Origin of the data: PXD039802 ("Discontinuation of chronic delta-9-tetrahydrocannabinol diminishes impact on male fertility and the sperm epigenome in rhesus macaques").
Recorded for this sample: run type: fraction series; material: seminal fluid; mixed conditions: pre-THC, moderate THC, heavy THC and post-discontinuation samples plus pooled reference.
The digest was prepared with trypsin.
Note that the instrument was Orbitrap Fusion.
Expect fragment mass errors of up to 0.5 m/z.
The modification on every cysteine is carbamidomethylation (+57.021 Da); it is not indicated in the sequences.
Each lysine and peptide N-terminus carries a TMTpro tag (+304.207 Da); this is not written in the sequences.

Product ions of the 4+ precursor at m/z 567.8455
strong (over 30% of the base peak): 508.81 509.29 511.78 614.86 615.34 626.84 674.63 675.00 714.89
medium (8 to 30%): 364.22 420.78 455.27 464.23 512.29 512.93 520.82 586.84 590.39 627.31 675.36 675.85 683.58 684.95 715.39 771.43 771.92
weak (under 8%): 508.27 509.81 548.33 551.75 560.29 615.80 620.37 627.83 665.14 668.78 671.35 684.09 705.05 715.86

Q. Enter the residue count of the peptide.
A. 15 residues in total.

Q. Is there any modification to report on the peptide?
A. Negative.

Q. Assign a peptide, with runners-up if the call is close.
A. TLAHLSLPDPQALKR
Probability correct: 0.99

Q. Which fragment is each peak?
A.
- 364.22: b4²⁺
- 420.78: b5²⁺
- 464.23: b6²⁺
- 508.81: y6²⁺ or y11-H2O³⁺
- 520.82: b7²⁺
- 590.39: b3
- 614.86: y8²⁺
- 626.84: b9²⁺
- 671.35: y9²⁺
- 675.36: b10²⁺
- 714.89: y10²⁺
- 771.43: y11²⁺

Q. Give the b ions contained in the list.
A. b3, b4, b5, b6, b7, b9 and b10.